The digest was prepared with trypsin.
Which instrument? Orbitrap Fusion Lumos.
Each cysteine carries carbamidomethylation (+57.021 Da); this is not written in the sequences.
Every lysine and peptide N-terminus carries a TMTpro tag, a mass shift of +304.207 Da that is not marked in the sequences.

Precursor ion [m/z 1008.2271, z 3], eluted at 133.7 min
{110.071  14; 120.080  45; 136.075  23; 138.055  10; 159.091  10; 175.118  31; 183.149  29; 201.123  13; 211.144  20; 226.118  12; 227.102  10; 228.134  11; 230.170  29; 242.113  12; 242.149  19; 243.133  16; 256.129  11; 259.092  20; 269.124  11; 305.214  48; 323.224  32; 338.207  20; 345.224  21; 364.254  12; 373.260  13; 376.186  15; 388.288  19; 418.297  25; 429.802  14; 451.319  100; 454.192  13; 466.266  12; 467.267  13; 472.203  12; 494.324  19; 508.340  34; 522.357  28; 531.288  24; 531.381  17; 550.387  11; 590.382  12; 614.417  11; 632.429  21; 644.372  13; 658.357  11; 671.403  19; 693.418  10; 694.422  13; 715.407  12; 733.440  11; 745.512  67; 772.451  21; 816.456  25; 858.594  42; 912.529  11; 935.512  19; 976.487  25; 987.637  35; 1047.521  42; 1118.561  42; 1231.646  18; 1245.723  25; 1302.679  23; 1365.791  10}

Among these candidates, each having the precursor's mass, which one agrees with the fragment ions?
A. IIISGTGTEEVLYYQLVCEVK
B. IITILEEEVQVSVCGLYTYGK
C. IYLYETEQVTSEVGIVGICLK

Which one? B, IITILEEEVQVSVCGLYTYGK.

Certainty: 99%
Peak labels: 451.319 is y1, 508.340 is y2, 671.403 is y3, 772.451 is y4, 935.512 is y5, 418.297 is b1, 531.381 is b2, 632.429 is b3, 745.512 is b4, 858.594 is b5, 987.637 is b6, 1245.723 is b8, 614.417 is b3-H2O, 136.075 is imm Y, 305.214 is cleaved tag